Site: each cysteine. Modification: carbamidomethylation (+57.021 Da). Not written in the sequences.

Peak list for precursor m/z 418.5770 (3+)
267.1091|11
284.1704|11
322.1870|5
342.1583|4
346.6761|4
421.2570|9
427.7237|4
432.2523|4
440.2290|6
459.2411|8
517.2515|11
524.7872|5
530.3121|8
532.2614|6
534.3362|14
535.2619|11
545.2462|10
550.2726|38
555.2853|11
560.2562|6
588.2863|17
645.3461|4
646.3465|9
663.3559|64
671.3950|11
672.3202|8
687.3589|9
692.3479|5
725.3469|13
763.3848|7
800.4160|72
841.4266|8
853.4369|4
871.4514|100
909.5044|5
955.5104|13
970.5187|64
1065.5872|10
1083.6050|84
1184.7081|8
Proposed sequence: GLLVAHLHEHK (very high)
Bonds covered: 8 of 10; From protein: Phosphoinositide 3-kinase regulatory subunit 4 (Pik3r4, Q8VD65); Position in protein: 983-993; Organism: Mus musculus; Neutral mass: 1252.709 Da; Order taken from the database: G1-L2, H10-K11
Peak labels: {"int. HE": 267.1091, "y2+": 284.1704, "int. AHL": 322.1870, "b8++": 421.2570, "int. HLHE": 517.2515, "y4-H2O+": 532.2614, "y4+": 550.2726, "y5-H2O+": 645.3461, "y5+": 663.3559, "y6+": 800.4160, "y7-H2O+": 853.4369, "y7+": 871.4514, "y8+": 970.5187, "y9-H2O+": 1065.5872, "y9+": 1083.6050}

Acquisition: The sample was prepared from Mus musculus. Recorded for this sample: treatment: proximity-dependent biotinylation of Lima1 interactors; extract: anti-biotin antibody enrichment of biotinylated peptides. Protease used: trypsin. The experiment used timsTOF Pro as its mass spectrometer. Processing: isotope clusters collapsed and converted to charge 1; other peaks left as measured.